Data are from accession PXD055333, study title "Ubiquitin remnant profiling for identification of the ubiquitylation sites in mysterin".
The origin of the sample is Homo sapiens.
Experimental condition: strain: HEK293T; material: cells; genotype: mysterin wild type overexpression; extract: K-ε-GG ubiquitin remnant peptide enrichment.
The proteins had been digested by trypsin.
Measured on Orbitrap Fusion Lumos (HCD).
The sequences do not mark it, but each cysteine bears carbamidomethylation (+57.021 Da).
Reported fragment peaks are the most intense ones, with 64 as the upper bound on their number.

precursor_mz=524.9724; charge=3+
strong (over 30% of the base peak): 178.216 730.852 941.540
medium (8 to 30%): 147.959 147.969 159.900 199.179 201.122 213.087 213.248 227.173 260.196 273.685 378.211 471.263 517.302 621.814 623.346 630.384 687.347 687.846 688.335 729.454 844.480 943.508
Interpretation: LLK[GG]YPDVIQELK
Certainty: 0.99
Modifications: a diglycine remnant of ubiquitin on K3; Elemental formula: C73H121N17O21; Precursor mass error: +2.0 ppm; Share of listed intensity explained: 38%; Cleavages seen: 7 of 11; Species: Homo sapiens
Fragment ions: 941.54 (y8); 517.30 (y4); 630.38 (y5); 729.45 (y6); 471.26 (y8++); 227.17 (b2); 844.48 (y7); 943.51 (b7); 199.18 (a2); 260.20 (y2)